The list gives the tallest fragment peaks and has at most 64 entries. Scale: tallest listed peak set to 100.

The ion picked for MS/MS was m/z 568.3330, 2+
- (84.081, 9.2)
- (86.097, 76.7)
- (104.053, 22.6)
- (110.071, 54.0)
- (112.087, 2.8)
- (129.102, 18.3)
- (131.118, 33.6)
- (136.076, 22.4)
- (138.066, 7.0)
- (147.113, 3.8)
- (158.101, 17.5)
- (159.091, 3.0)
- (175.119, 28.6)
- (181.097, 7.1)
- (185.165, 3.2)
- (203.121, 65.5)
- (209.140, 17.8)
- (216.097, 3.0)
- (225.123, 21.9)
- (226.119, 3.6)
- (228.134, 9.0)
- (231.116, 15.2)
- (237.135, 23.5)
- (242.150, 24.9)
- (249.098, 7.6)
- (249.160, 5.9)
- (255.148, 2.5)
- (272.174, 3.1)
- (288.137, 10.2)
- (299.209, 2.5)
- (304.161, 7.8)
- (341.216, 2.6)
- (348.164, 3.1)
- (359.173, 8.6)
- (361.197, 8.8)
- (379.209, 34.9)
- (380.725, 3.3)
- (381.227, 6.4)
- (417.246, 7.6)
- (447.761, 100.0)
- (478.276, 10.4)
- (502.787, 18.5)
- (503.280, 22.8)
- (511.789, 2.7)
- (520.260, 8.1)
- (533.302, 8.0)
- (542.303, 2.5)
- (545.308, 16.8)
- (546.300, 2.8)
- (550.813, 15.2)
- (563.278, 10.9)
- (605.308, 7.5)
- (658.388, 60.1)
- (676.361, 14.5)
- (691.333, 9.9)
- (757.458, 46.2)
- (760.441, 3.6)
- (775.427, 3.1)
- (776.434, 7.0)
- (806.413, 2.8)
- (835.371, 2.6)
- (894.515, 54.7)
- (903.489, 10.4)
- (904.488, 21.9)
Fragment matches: [(86.097, "imm(L/I)"), (110.071, "imm(H)"), (112.087, "imm(R-NH3)"), (175.119, "y1+"), (209.140, "internal-HV-CO"), (225.123, "b2-NH3+"), (237.135, "internal-HV"), (242.150, "b2+"), (304.161, "y2+"), (341.216, "internal-VLQ"), (361.197, "b3-H2O+"), (379.209, "b3+"), (417.246, "y3+"), (447.761, "y7++"), (478.276, "b4+"), (502.787, "y8-H2O++"), (503.280, "y8-NH3++"), (511.789, "y8++"), (545.308, "y4+"), (658.388, "y5+"), (757.458, "y6+"), (894.515, "y7+")]
Peptide: LQHVLQLER
Assignment confidence: almost certain
Modifications: none
Formula: C50H86N16O14
Matched intensity: 60%
Backbone bonds with an ion: 8 of 8
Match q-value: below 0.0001
From protein: Importin N-terminal domain-containing protein (NEMVEDRAFT_v1g182805, A7RWP4)
Location: 557-565
Observed mass: 1134.651 Da

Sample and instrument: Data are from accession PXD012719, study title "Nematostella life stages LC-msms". This sample is of Nematostella vectensis origin. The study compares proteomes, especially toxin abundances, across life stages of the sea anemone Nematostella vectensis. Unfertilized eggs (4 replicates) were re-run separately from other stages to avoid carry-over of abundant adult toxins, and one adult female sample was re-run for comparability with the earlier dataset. Digestion of the proteins employed trypsin. Mass spectrometer Q Exactive, fragmentation HCD.